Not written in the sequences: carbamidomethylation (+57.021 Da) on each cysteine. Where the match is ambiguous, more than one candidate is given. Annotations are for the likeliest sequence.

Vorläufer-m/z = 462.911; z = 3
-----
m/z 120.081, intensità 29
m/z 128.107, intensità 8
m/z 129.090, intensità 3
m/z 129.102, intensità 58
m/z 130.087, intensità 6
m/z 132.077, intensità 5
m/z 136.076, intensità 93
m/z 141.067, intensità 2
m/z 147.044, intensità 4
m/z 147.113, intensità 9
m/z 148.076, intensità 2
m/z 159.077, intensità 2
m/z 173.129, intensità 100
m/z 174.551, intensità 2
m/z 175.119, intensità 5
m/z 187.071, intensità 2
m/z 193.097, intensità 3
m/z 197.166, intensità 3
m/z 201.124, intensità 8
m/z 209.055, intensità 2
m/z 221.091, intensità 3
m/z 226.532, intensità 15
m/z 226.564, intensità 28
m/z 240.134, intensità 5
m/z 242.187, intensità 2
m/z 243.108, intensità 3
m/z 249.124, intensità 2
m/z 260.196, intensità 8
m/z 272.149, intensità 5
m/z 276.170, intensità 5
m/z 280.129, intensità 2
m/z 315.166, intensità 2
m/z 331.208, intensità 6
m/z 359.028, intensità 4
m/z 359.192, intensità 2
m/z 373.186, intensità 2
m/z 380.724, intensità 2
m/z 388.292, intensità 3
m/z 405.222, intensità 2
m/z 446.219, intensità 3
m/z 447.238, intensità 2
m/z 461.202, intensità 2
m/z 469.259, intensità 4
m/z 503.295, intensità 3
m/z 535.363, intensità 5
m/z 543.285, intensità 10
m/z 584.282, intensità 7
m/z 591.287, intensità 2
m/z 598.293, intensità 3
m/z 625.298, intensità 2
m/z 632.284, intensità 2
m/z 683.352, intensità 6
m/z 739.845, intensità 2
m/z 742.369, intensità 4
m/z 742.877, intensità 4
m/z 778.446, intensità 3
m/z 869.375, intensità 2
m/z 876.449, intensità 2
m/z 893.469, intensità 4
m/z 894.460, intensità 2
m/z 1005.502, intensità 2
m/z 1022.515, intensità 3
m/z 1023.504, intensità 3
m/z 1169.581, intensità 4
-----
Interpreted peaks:
| m/z | ion |
|---|---|
| 175.119 | y1 |
| 331.208 | y3 |
| 543.285 | y5 |
| 272.149 | y5^2 |
| 632.284 | b5 |
| 373.186 | b6^2 |
| 120.081 | imm(F) |
| 136.076 | imm(Y) |
Ranking:
1. FPSHYLVPDGVR: 90%
Formula: C65H95N17O17; Explained intensity: 29%; Backbone bonds with an ion: 5 of 11; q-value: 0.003; From protein: Mannosyltransferase (FOMPIDRAFT_143114, S8EAA4); Protein positions: 529-540; Measured neutral mass: 1385.711 Da

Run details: This sample is of Fomitopsis pinicola origin. For digestion, trypsin was used. Acquisition instrument: Orbitrap Exploris 480.